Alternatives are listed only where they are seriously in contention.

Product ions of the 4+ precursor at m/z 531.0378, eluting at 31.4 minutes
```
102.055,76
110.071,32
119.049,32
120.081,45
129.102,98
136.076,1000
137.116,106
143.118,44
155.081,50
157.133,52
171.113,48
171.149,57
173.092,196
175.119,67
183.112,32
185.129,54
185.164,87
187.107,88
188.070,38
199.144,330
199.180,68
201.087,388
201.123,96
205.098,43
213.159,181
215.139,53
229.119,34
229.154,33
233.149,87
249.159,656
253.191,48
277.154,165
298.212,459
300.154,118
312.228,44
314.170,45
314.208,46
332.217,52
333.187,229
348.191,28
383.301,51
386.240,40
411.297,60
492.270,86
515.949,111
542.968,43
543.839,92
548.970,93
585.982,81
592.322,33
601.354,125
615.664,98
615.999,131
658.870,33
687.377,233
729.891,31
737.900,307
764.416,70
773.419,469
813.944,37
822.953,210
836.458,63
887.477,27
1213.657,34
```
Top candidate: YLAEVATGDDKKRIIDSAR
How sure: confident
Lower-ranked matches: none close
Formula: C91H153N27O31
Calculated mass: 2120.1226 Da
Mass error: -0.2 ppm
Protein: 14-3-3 protein sigma (SFN, P31947)
Residues: 130-148
Species: Homo sapiens
Peak annotations: imm(E) = 102.06; imm(Y) = 136.08; VA-CO internal = 143.12; AT-H2O internal = 155.08; LA-CO internal = 157.13; VA internal = 171.11; AT internal = 173.09; y1+ = 175.12; LA internal = 185.13; AE internal = 201.09; EV-CO internal = 201.12; EV internal = 229.12; a2+ = 249.16; b2+ = 277.15; AEV internal = 300.15; LAE internal = 314.17; y3+ = 333.19; b3+ = 348.19; y13+++ = 492.27; y14+++ = 515.95; y9++ = 543.84; y15+++ = 548.97; y10++ = 601.35; y17+++ = 615.66; y17+++ M+1 = 616.00; y11++ = 658.87; y12++ = 687.38; y13++ = 737.90; y14-H2O++ = 764.42; y14++ = 773.42; y15-H2O++ = 813.94; y15++ = 822.95; y16++ = 887.48

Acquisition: Sample from Homo sapiens. Sample conditions: material: cell lysate; method: SILAC, Q Exactive; silac pair: MCF-10A vs MCF-7. Proteins were digested with trypsin. The fragments were produced by HCD.